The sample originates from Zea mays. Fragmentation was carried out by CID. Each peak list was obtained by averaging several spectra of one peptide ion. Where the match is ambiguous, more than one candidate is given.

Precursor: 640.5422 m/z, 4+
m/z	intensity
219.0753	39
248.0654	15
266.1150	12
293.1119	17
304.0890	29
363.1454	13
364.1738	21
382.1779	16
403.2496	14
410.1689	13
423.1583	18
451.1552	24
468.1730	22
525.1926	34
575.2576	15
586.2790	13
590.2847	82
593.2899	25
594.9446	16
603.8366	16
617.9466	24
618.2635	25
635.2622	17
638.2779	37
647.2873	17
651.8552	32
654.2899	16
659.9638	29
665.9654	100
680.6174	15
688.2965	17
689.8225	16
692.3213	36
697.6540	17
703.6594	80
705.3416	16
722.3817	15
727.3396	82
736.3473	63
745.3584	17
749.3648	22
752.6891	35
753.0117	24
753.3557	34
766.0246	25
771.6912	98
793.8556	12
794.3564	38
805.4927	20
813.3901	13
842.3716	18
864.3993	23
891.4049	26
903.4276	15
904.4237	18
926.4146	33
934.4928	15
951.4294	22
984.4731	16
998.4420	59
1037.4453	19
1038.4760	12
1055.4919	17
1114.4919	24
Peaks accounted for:
- 219.0753: a2
- 304.0890: b3
- 364.1738: y6²⁺
- 423.1583: a4
- 451.1552: b4
- 575.2576: y14³⁺
- 590.2847: y5
- 617.9466: y16³⁺
- 665.9654: y18³⁺
- 703.6594: y19³⁺
- 727.3396: y6
- 736.3473: y12²⁺
- 745.3584: int. PLFYSH
- 752.6891: y20³⁺
- 753.0117: y20³⁺+i
- 753.3557: y20³⁺+2i
- 771.6912: y21³⁺
- 793.8556: y13²⁺
- 864.3993: y7
- 926.4146: y16²⁺
- 951.4294: y8
- 998.4420: y18²⁺
- 1114.4919: y9
Peptide: DMGFLGSAGHDPLFYSHHSNVDR
Conf.: near certain
Modified residues: none; Formula: C112H159N33O35S; Intensity explained: 54%